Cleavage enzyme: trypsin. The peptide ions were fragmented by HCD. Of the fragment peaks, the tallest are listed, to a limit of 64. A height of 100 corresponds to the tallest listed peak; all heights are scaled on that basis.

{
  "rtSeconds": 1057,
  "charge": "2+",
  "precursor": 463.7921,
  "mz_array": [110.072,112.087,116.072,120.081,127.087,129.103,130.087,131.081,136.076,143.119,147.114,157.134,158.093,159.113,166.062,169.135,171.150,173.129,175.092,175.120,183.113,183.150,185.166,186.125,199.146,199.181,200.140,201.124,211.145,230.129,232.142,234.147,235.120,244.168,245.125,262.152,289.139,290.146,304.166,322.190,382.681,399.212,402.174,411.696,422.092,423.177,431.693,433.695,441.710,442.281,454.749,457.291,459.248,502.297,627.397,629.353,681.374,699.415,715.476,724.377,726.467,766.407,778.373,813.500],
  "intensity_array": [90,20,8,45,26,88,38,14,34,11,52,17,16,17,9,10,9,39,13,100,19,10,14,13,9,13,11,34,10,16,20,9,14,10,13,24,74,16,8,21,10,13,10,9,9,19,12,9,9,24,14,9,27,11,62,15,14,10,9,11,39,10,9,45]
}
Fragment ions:
- y(1), 147.114
- y(4), 457.291
- y(6), 627.397
- y(7), 726.467
- y(8), 813.500
- b(2), 201.124
- y(1)-H2O, 129.103
- y(1)-NH3, 130.087
- y(2)-H2O, 186.125
- b(2)-H2O, 183.113
- a(2), 173.129
- imm. R-NH3, 112.087
Proposed peptide: LSVGIRPGK
Posterior probability: 99%
Chemical formula: C41H75N13O11 | Calculated monoisotopic mass: 925.5709 Da | Precursor mass error: -1.4 ppm | Share of listed intensity explained: 32% | Bonds covered: 5 of 8 | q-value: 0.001 | Observed mass: 925.570 Da